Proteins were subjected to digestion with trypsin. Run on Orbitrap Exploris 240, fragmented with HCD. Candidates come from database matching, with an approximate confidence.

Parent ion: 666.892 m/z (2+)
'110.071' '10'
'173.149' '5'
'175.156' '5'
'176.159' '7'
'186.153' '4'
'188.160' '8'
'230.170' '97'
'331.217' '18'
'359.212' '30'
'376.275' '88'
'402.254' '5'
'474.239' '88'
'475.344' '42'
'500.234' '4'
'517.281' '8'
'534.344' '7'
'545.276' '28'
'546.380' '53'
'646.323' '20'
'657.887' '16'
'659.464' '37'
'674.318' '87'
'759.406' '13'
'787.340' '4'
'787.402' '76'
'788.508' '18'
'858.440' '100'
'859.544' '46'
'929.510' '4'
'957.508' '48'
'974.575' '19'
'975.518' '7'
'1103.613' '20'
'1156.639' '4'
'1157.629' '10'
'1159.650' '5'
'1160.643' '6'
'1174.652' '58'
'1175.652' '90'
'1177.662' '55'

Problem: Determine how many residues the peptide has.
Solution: 8 residues in total.

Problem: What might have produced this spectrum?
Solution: [+229.1629]-EDAELAVK[+229.1629] [near certain]

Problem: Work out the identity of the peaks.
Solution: {"y1": 376.275, "y2": 475.344, "y3": 546.380, "y4": 659.464, "y5": 788.508, "y6": 859.544, "y7": 974.575, "b1": 359.212, "b2": 474.239, "b3": 545.276, "b4": 674.318, "b5": 787.402, "b6": 858.440, "b7": 957.508, "a1": 331.217, "a3": 517.281, "a4": 646.323, "a5": 759.406, "a7": 929.510, "prec-H2O 2+": 657.887, "intact tag": 230.170}

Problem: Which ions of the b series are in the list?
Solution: b1, b2, b3, b4, b5, b6 and b7.

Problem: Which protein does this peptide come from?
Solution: 2-Hydroxyacid oxidase 2 (Hao2, Q9NYQ2), residues 230 to 237.